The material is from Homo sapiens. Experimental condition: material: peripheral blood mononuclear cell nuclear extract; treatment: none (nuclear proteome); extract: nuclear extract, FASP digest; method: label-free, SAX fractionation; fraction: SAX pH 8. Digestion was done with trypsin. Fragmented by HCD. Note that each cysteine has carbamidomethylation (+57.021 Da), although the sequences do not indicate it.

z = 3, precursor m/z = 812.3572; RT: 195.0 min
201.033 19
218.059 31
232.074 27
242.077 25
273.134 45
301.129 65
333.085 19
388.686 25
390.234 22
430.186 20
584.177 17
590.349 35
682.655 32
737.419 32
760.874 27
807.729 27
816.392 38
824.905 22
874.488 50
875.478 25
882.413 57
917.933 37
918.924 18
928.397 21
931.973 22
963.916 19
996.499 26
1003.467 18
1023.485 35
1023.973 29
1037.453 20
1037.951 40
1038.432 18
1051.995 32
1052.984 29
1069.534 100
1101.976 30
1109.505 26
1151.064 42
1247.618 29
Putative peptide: GCDGPNADQCLNCVHFSLGSVK (very high)
Modifications: only the fixed ones | Monoisotopic mass: 2434.0464 Da | Precursor mass error: +1.4 ppm | Share of listed intensity explained: 41% | Cleavages seen: 12 of 21 | Protein: Proprotein convertase subtilisin/kexin type 6 (PCSK6, P29122) | Residues: 703-724 | Protein's organism: Homo sapiens
Peak annotations:
390.23 → y4
590.35 → y6
737.42 → y7
874.49 → y8
1247.62 → y11
760.87 → y13^2
824.91 → y14^2
882.41 → y15^2
917.93 → y16^2
1023.49 → y18^2
1052.00 → y19^2
1109.51 → y20^2
218.06 → b2
333.09 → b3
816.39 → y14-NH3^2
584.18 → b6-NH3